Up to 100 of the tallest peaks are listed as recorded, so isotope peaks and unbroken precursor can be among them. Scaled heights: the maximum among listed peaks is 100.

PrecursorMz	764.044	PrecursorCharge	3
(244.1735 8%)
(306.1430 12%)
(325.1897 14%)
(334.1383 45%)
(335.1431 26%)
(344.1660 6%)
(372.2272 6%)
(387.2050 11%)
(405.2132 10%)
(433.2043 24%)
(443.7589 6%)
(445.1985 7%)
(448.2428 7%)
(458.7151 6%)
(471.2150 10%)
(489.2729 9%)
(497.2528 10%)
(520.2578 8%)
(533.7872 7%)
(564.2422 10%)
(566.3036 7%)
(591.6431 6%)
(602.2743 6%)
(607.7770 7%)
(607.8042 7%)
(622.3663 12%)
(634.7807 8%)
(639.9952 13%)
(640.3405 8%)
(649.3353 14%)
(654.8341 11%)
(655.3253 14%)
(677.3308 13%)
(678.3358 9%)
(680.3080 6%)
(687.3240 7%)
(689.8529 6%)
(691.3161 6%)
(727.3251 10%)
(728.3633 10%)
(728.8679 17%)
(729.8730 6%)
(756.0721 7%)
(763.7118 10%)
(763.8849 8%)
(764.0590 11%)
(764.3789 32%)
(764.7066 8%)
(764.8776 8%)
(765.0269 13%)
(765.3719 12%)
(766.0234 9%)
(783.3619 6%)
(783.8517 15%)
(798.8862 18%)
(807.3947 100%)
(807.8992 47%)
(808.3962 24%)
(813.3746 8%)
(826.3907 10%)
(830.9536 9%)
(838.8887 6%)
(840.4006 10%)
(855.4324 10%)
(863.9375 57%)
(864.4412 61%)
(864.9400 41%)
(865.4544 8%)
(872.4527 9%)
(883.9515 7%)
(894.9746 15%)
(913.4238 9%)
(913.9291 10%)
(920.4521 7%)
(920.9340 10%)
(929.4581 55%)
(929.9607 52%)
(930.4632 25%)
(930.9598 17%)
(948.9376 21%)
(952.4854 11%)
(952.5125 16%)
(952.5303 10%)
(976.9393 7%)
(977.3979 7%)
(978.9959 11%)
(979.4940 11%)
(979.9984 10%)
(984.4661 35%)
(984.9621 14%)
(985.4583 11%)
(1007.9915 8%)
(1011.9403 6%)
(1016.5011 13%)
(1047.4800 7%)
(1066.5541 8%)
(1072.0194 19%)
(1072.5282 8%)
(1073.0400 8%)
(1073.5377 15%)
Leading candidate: FGEVMLSAFNENSLEHLQPK 90%
Mods: none; Molecular formula: C102H156N26O32S; Calculated monoisotopic mass: 2289.1100 Da; Intensity explained: 53%; Cleavages seen: 9 of 19; Precursor neutral mass: 2289.110 Da; Order not shown by the fragments: G2-E3, S7-A8, N10-E15, H16-L17, Q18-K20
Identified fragments:
372.23  y3
622.37  y5
654.83  y11++
728.36  y12++
807.39  y14++
863.94  y15++
929.46  y16++
979.00  y17++
1072.02  y19++
334.14  b3
433.20  b4
564.24  b5
677.33  b6
798.89  y14-NH3++
855.43  y15-NH3++
920.45  y16-H2O++
920.93  y16-NH3++
306.14  a3
405.21  a4
649.34  a6
678.34  b6 isotope
728.87  y12++ isotope
807.90  y14++ isotope
808.40  y14++ 2nd isotope
864.44  y15++ isotope
864.94  y15++ 2nd isotope
929.96  y16++ isotope
930.46  y16++ 2nd isotope
930.96  y16++ 3rd isotope
979.49  y17++ isotope
980.00  y17++ 2nd isotope
1072.53  y19++ isotope

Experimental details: Organism(s): Flavobacterium sp. F52. Sample details: strain: DSM2064 (UW101); material: whole cells; medium: minimal A medium with glucose. For digestion, trypsin was used. Instrument: Orbitrap Fusion.